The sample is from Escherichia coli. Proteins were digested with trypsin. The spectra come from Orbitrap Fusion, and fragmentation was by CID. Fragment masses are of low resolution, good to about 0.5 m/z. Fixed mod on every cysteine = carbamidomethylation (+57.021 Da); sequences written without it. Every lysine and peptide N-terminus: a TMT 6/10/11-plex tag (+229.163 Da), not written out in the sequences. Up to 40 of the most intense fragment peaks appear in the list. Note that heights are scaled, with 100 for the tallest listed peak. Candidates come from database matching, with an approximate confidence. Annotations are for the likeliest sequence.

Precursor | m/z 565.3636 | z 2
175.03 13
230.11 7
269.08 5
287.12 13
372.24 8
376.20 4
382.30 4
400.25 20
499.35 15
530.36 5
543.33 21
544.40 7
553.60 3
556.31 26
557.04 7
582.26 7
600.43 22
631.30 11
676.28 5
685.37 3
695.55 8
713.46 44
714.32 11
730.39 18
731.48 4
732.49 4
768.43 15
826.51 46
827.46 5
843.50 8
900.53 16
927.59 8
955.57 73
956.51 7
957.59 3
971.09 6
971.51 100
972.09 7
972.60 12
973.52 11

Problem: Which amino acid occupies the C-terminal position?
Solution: It is arginine (R).

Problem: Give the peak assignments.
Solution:
y1	175.03
y4	530.36
y5	631.30
y6	730.39
y7	843.50
b1	287.12
b2	400.25
b3	499.35
b4	600.43
b5	713.46
b6	826.51
b7	955.57
b2-H2O	382.30
b4-H2O	582.26
b5-H2O	695.55
a2	372.24
a5	685.37
a7	927.59
p-H2O²⁺	556.31
b5 iso1	714.32
y6 iso1	731.48
b6 iso1	827.46
b7 iso1	956.51

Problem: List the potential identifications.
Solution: GIVTLLER
Match probability: 99%
Alternatives: none in contention

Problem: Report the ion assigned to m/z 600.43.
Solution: m/z 600.43 is assigned as b4, that is, the first 4 residues (GIVT), charge 1+.

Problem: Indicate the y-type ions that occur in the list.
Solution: y1, y4, y5, y6 and y7.